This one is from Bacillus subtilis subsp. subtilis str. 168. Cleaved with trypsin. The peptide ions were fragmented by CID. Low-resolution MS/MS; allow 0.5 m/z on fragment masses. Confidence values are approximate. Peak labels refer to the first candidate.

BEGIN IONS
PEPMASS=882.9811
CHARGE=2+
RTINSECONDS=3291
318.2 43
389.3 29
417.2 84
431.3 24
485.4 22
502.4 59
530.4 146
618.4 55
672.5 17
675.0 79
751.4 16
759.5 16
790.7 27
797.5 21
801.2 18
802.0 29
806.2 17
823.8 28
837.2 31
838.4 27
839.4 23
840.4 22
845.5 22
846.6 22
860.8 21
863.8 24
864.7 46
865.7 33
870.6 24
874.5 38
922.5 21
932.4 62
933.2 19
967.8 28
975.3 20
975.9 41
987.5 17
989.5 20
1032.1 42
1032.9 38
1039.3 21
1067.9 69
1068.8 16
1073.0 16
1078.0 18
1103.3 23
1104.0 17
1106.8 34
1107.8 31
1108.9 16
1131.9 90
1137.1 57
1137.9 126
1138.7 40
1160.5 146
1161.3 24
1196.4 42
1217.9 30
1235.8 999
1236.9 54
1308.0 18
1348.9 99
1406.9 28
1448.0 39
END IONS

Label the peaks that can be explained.
- 672.5: y6
- 1235.8: y11
- 618.4: y11^2
- 1348.9: y12
- 675.0: y12^2
- 1448.0: y13
- 318.2: b3
- 417.2: b4
- 530.4: b5
- 790.7: b7
- 1406.9: b13
- 1217.9: y11-H2O
- 389.3: a4
- 502.4: a5
- 1236.9: y11 M+1

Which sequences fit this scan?
GFIVLPYTSDDVVLAR
How sure: secure

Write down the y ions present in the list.
y6, y11, y12 and y13.

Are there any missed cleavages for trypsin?
The peptide contains none.

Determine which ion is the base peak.
The peak at m/z 1235.8 is the ion y11, which here means the last 11 residues (PYTSDDVVLAR), charge 1+.

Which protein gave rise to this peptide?
Thiazole synthase (thiG, O31618), residues 126 to 141.